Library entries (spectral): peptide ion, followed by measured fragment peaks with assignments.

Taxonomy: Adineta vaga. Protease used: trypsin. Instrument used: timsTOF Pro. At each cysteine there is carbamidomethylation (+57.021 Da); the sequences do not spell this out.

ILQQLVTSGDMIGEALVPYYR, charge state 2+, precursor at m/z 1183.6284
* 355.23 [2] b3
* 452.22 [2]
* 483.29 [5] b4
* 501.25 [2] y3
* 526.30 [2]
* 567.38 [3]
* 582.36 [3]
* 596.38 [9] b5
* 598.30 [100] y4
* 667.45 [3] a6
* 678.42 [2] b6-17
* 695.45 [15] b6
* 696.40 [2]
* 697.37 [12] y5
* 778.48 [3] b7-18
* 796.49 [6] b7
* 810.46 [3] y6
* 865.52 [3] b8-18
* 881.47 [2]
* 881.49 [8] y7
* 882.43 [2]
* 883.52 [3] b8
* 953.55 [3]
* 1055.57 [2] b10
* 1067.55 [12] y9
* 1180.63 [2] y10
* 1185.61 [11]
* 1299.70 [2] b12
* 1311.68 [2] y11
* 1483.73 [2] y13
* 1570.76 [2] y14
* 2140.07 [3] y19
* 2348.23 [6]
* 2352.16 [2]
* 2365.14 [11]
* 2366.04 [4]
* 2366.24 [25] p
* 2370.19 [16]
* 2371.23 [4]
* 5000.00 [3]
Est. probability: 0.99

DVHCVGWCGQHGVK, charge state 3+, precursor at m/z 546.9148
* 352.16 [33] b3
* 380.18 [10]
* 393.19 [8] y7^2+
* 440.26 [22] y4
* 454.19 [8] internal-HCVG
* 473.29 [16]
* 512.19 [43] b4
* 520.25 [13]
* 521.24 [12]
* 539.72 [11]
* 541.22 [10]
* 548.73 [19]
* 583.27 [15] a5
* 602.33 [22]
* 611.26 [38] b5
* 625.34 [88] y6
* 639.27 [17]
* 640.26 [17]
* 668.28 [84] b6
* 669.23 [16]
* 676.30 [8]
* 690.32 [9]
* 697.28 [12] b12^2+
* 742.33 [18]
* 768.35 [18] y7-17
* 785.35 [12]
* 785.37 [100] y7
* 826.37 [17] a7
* 854.36 [35] b7
* 854.37 [12]
* 991.45 [41]
* 1028.47 [12] y9
* 1028.48 [11]
* 1030.43 [16]
* 1047.44 [9]
* 1092.55 [16]
* 1243.51 [12]
* 1423.63 [51]
* 1638.72 [30] p
* 3092.02 [11]
Est. probability: 0.99

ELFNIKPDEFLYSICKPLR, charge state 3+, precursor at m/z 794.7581
* 385.26 [4] y3
* 504.25 [6] b4
* 513.35 [4] y4
* 574.33 [3]
* 599.31 [4] b5-18
* 602.28 [3] internal-PDEFL
* 617.34 [3] b5
* 673.38 [17] y5
* 674.36 [3]
* 730.37 [8]
* 782.41 [5]
* 785.40 [3]
* 786.46 [7] y6
* 855.49 [3] y7-18
* 871.44 [4]
* 873.50 [17] y7
* 873.50 [3]
* 964.47 [11]
* 1014.56 [4]
* 1036.56 [13] y8
* 1087.56 [3]
* 1149.66 [6] y9
* 1233.63 [10] b10
* 1296.72 [3] y10
* 1637.84 [19] y13
* 1747.90 [3] y14-18
* 1765.93 [13] y14
* 1796.91 [8]
* 1880.01 [5]
* 1993.06 [7] y16
* 1998.98 [17]
* 2110.02 [7]
* 2126.07 [5]
* 2140.13 [31] y17
* 2198.07 [11]
* 2347.23 [6]
* 2364.25 [21]
* 2382.25 [100] p
* 3184.36 [5]
* 5000.00 [29]
Est. probability: 0.99

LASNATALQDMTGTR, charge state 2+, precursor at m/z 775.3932
* 429.20 [8]
* 434.24 [6] y4
* 457.24 [9] b5
* 497.25 [6]
* 540.28 [7] b6-18
* 558.29 [7] b6
* 611.32 [7] b7-18
* 612.30 [25] b7-17
* 680.30 [19] y6
* 737.36 [8]
* 757.37 [13]
* 766.34 [6]
* 808.36 [29] y7
* 813.45 [12]
* 895.50 [8]
* 917.42 [6]
* 921.45 [30] y8
* 992.48 [25] y9
* 1023.54 [19]
* 1093.53 [38] y10
* 1121.60 [100]
* 1129.55 [10]
* 1164.57 [9] y11
* 1225.61 [26]
* 1237.59 [9]
* 1307.67 [6]
* 1347.63 [10] y13-18
* 1348.63 [11] y13-18 13C
* 1435.62 [22]
* 1531.74 [26]
* 1548.70 [84]
* 1550.78 [57]
* 2064.96 [6]
* 2091.93 [8]
* 2328.06 [26]
* 3103.73 [15]
* 3870.48 [9]
* 3880.09 [10]
* 4655.12 [21]
* 5000.00 [35]
Est. probability: 0.99

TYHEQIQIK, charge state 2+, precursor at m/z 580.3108
* 209.10 [7]
* 237.12 [6] a2
* 279.14 [8]
* 337.16 [16]
* 402.18 [7] b3
* 421.21 [7]
* 442.27 [24]
* 460.29 [8]
* 467.78 [7]
* 508.25 [7] internal-HEQI
* 531.22 [9] b4
* 540.78 [6]
* 544.82 [7]
* 571.33 [8]
* 573.37 [19]
* 582.34 [8]
* 612.37 [9] y5-17
* 629.40 [12] y5
* 636.31 [14]
* 659.28 [20] b5
* 686.46 [34]
* 699.39 [11]
* 749.40 [8]
* 758.44 [37] y6
* 770.48 [10]
* 772.36 [8] b6
* 789.39 [9]
* 823.52 [69]
* 867.53 [32]
* 882.41 [6] b7-18
* 895.50 [79] y7
* 900.43 [25] b7
* 934.56 [20]
* 951.57 [60]
* 1058.56 [14] y8
* 1089.64 [14]
* 1124.64 [11]
* 1141.60 [9]
* 1158.61 [56]
* 1159.67 [100]
Est. probability: 0.99